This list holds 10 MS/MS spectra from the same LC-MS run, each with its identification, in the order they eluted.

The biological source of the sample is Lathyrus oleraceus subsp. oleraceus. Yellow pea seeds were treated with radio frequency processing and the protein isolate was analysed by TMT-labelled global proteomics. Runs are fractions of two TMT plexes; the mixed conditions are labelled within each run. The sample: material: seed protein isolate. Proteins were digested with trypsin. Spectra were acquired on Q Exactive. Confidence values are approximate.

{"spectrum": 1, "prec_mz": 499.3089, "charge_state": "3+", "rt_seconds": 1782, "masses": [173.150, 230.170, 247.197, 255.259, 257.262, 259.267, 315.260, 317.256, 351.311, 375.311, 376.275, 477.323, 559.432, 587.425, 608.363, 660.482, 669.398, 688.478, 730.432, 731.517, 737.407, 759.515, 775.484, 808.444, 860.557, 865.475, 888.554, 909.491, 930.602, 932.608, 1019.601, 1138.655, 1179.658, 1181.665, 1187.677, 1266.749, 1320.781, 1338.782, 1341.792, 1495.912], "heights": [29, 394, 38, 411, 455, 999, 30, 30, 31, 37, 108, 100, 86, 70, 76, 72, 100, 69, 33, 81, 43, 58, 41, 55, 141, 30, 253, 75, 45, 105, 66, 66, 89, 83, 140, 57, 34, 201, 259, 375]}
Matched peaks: intact tag (230.170); y1 (376.275); y2 (477.323); a1 (559.432); b1 (587.425); y3 (608.363); a2 (660.482); b2 (688.478); a3 (731.517); y4 (737.407); b3 (759.515); y5 (808.444); a4 (860.557); b4 (888.554); y6 (909.491); b5 (1019.601); prec (1495.912)
Proposed peptide: [TMT6plex]-K[TMT6plex]TAEMTK[TMT6plex]
Confidence in the match: 0.99
Runners-up: none

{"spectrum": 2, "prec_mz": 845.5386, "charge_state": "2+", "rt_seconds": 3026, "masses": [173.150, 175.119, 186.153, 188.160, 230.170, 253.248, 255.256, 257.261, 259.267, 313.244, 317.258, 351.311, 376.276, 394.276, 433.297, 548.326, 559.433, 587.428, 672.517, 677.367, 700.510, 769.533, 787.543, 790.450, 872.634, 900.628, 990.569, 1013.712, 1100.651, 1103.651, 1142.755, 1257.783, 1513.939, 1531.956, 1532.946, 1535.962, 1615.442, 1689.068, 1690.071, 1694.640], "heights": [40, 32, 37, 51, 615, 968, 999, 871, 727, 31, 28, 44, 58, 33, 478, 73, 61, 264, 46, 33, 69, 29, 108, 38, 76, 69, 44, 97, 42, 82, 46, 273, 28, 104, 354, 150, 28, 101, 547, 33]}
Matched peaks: intact tag (230.170); y1 (376.276); y2 (433.297); y3 (548.326); a1 (559.433); b1 (587.428); a2 (672.517); y4 (677.367); b2 (700.510); b3-H2O (769.533); b3 (787.543); y5 (790.450); a4 (872.634); b4 (900.628); y7 (990.569); b5 (1013.712); y8 (1103.651); b6 (1142.755); b7 (1257.783); prec (1690.071)
Proposed peptide: [TMT6plex]-K[TMT6plex]LSILEDGK[TMT6plex]
Confidence in the match: 0.99
Runners-up: none

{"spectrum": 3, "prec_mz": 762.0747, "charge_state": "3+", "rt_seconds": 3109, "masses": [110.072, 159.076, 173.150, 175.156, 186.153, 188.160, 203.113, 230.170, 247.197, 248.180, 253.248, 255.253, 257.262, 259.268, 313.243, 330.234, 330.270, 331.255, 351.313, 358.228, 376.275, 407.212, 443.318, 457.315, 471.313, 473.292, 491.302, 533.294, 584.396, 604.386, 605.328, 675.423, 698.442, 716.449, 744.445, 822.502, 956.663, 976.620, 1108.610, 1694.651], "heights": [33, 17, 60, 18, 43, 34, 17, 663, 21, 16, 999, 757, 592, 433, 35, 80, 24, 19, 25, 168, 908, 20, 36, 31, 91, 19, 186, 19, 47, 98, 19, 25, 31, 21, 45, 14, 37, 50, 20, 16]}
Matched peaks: intact tag (230.170); a1 (330.234); b1 (358.228); y1 (376.275); a2 (443.318); b2 (471.313); y2-H2O (473.292); y2 (491.302); b3 (584.396); b4 (698.442); y4 (976.620)
Proposed peptide: [+229.1629]-QIINTC[+45.9877]MNDQK[+229.1629]DK[+229.1629]
Confidence in the match: 0.90
Runners-up: none

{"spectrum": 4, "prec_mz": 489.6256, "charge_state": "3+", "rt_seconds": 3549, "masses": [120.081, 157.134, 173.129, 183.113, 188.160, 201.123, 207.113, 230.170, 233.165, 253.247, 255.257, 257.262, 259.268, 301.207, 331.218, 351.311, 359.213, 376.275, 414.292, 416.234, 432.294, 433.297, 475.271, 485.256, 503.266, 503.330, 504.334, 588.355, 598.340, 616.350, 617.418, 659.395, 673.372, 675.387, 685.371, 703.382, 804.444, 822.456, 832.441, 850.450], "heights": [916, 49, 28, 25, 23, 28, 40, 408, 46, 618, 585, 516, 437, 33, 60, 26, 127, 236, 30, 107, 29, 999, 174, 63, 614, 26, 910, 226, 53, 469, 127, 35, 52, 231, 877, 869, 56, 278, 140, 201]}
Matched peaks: imm. F (120.081); internal SL-CO (173.129); internal SL-H2O (183.113); internal SL (201.123); intact tag (230.170); a1 (331.218); b1 (359.213); y1 (376.275); b2 (416.234); y2 (433.297); a3 (475.271); b3-H2O (485.256); b3 (503.266); y3 (504.334); a4 (588.355); b4-H2O (598.340); b4 (616.350); y4 (617.418); a5 (675.387); b5-H2O (685.371); b5 (703.382); a6 (822.456); b6-H2O (832.441); b6 (850.450)
Proposed peptide: [TMT6plex]-EGSLSFLAGK[TMT6plex]
Confidence in the match: 0.99
Runners-up: none

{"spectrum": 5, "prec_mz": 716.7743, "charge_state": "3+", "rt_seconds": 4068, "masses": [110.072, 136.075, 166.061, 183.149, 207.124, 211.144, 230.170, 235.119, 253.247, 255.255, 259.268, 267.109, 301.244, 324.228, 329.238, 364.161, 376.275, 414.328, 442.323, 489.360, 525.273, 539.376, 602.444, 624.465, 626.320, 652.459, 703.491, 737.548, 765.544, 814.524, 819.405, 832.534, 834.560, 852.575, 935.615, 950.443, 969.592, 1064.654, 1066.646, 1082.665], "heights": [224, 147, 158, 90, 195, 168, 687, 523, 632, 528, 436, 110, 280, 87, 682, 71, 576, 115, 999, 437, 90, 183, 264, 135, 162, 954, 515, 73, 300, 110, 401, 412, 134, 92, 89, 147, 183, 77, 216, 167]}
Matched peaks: imm. H (110.072); internal IP-CO (183.149); internal PH-CO (207.124); internal IP (211.144); intact tag (230.170); internal PH (235.119); internal HE (267.109); a1 (301.244); internal IPL (324.228); b1 (329.238); internal EPH (364.161); y1 (376.275); a2 (414.328); b2 (442.323); y2 (489.360); b3 (539.376); y3 (602.444); a4 (624.465); b4 (652.459); y4 (703.491); a5 (737.548); b5 (765.544); y5-H2O (814.524); y5 (832.534); b6-H2O (834.560); b6 (852.575); b7-H2O (935.615); y6 (969.592); b8-H2O (1064.654); y7 (1066.646); b8 (1082.665)
Proposed peptide: [TMT6plex]-VIPLISTEPHETLLK[TMT6plex]
Confidence in the match: 0.99
Runners-up: none

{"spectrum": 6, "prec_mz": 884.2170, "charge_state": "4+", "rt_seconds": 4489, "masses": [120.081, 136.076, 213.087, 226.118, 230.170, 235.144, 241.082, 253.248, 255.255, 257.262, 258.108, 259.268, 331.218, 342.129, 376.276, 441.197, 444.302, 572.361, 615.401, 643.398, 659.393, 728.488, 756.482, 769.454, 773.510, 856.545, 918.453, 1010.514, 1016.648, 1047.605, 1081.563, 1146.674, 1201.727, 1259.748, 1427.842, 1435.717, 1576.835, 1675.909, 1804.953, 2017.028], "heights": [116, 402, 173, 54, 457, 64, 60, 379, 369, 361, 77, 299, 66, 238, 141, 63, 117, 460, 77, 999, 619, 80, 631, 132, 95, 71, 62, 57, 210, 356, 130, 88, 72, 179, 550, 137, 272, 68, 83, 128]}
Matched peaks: imm. Y (136.076); internal PD (213.087); internal PAG (226.118); intact tag (230.170); internal QE (258.108); b1 (331.218); internal PDE (342.129); y1 (376.276); internal PDEV (441.197); b2 (444.302); b3 (572.361); a4 (615.401); b4 (643.398); y4 (659.393); a5 (728.488); b5 (756.482); internal PAGWK[+229.1629] (769.454); y5 (1016.648); b7 (1047.605); b8 (1146.674); y7 (1259.748); y9 (1427.842); y10 (1576.835); y11 (1675.909); y12 (1804.953); y14 (2017.028)
Proposed peptide: [+229.1629]-TLQALQYVQENPDEVC[+45.9877]PAGWK[+229.1629]PGEK[+229.1629]
Confidence in the match: 0.90
Runners-up: none

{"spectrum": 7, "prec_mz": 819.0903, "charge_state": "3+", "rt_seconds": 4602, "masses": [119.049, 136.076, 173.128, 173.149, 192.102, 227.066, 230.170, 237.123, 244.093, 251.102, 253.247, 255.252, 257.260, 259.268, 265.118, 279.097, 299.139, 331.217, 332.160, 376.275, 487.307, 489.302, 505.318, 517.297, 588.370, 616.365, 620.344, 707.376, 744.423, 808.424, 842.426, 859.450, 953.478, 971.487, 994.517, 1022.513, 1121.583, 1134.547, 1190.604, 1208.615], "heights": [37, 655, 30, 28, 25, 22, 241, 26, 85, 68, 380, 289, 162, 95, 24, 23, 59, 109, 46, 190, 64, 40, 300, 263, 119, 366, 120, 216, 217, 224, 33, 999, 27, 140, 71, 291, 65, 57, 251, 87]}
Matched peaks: imm. Y (136.076); intact tag (230.170); internal YT-CO (237.123); internal QD (244.093); internal DY-CO (251.102); internal YT (265.118); internal DY (279.097); b1 (331.217); y1 (376.275); y2-H2O (487.307); a2 (489.302); y2 (505.318); b2 (517.297); a3 (588.370); b3 (616.365); y3 (620.344); y4 (707.376); b4 (744.423); y5 (808.424); b5-NH3 (842.426); b5 (859.450); y6-H2O (953.478); y6 (971.487); a6 (994.517); b6 (1022.513); b7 (1121.583); y7 (1134.547); b8-H2O (1190.604); b8 (1208.615)
Proposed peptide: [TMT6plex]-TWVQDYVSLYYTSDEK[TMT6plex]
Confidence in the match: 0.99
Runners-up: none

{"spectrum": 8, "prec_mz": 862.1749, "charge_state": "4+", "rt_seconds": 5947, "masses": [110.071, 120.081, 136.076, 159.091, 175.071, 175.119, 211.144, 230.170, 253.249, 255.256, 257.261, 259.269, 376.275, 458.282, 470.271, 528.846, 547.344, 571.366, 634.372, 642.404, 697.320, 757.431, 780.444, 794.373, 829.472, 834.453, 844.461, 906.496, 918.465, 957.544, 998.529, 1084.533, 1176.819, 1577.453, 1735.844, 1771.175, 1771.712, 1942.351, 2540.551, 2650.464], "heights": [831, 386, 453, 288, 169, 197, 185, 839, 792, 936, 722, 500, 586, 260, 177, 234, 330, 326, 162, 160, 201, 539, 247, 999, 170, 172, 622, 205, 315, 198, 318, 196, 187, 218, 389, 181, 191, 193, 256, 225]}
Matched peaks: imm. Y (136.076); imm. W (159.091); intact tag (230.170); y1 (376.275); b2 (458.282); b3 (571.366); b4 (642.404); y4 (697.320); b5 (757.431); y5 (794.373); b6 (844.461); b7 (957.544)
Proposed peptide: [+229.1629]-DLIADSIETVM[+15.9949]AAQWYDGNISIPGC[+45.9877]DK[+229.1629]
Confidence in the match: 0.90
Runners-up: none

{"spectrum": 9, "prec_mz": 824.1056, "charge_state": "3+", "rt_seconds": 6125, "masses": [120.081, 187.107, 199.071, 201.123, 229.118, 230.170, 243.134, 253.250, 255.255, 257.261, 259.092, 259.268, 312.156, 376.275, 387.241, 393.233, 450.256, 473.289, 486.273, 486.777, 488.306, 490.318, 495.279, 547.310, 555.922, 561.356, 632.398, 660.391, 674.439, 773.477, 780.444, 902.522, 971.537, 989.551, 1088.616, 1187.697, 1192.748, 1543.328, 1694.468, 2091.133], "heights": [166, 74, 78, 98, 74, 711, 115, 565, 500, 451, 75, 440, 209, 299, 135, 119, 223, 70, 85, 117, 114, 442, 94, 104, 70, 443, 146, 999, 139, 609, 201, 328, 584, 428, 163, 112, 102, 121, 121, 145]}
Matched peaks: internal SV (187.107); internal VT (201.123); intact tag (230.170); internal LE (243.134); internal EE (259.092); y1 (376.275); b1 (393.233); b2 (450.256); y2-NH3 (473.289); y2 (490.318); b3 (547.310); y3 (561.356); a4 (632.398); b4 (660.391); y4 (674.439); b5 (773.477); b6 (902.522); b7-H2O (971.537); b7 (989.551); b8 (1088.616); b9 (1187.697)
Proposed peptide: [+229.1629]-YGPILESVVTC[+45.9877]TEELANK[+229.1629]
Confidence in the match: 0.90
Runners-up: none

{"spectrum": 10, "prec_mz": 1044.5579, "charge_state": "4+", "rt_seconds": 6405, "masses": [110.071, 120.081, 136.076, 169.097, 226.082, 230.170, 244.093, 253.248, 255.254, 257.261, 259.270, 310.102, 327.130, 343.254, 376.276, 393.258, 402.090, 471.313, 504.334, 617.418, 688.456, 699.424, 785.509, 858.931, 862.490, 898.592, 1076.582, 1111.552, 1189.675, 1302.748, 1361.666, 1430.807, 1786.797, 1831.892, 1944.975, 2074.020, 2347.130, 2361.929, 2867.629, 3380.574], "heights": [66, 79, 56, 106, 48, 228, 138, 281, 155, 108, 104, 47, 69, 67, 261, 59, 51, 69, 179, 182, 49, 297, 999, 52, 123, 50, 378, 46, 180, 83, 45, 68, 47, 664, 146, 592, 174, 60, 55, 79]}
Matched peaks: imm. H (110.071); imm. F (120.081); imm. Y (136.076); internal PA (169.097); intact tag (230.170); internal DQ (244.093); b1 (343.254); y1 (376.276); y5++ (393.258); internal C[+45.9877]HD (402.090); b2 (471.313); y2 (504.334); y3 (617.418); y4 (688.456); b4 (699.424); y5 (785.509); b12++ (858.931); b5 (862.490); y6 (898.592); b7 (1076.582); b8 (1189.675); b9 (1302.748); b10 (1430.807); b13 (1831.892); b14 (1944.975); b15 (2074.020); b18-H2O (2347.130)
Proposed peptide: [+229.1629]-LQLDYVDILQC[+45.9877]HDIEFGSLDQIVNETIPALQK[+229.1629]
Confidence in the match: 0.90
Runners-up: none